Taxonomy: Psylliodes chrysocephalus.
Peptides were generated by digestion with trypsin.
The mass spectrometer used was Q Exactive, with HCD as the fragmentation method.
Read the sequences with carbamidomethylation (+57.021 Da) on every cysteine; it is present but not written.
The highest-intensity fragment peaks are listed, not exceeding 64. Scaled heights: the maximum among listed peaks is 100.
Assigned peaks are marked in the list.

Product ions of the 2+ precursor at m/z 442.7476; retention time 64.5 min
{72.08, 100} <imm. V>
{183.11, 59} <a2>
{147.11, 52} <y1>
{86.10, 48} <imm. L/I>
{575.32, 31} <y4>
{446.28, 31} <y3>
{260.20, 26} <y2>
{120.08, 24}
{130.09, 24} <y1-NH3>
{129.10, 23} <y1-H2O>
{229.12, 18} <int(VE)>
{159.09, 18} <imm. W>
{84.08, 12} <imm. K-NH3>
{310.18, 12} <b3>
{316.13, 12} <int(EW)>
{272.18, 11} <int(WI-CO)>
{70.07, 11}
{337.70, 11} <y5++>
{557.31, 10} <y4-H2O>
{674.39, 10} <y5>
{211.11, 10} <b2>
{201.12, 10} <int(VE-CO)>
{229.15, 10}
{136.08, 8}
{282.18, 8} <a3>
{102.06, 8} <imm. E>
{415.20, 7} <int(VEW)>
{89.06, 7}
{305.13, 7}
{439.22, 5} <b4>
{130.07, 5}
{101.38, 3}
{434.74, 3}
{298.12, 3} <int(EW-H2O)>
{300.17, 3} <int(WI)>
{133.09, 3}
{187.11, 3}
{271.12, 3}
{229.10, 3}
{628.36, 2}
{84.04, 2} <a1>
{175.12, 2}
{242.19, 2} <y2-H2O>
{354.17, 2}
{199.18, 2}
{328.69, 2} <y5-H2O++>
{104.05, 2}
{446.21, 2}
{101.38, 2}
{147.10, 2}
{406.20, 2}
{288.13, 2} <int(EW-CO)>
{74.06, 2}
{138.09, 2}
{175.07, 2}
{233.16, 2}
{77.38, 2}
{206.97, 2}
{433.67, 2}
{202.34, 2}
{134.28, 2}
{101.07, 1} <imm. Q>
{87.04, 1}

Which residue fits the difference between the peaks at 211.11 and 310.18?
A residue mass of 99.07, that of valine (V), matches the observed gap of 99.07.

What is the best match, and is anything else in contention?
[Gln->pyro-Glu]-QVVEWIK
Confidence: secure

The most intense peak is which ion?
The ion imm. V gives the peak at m/z 72.08; it corresponds to the immonium ion of valine.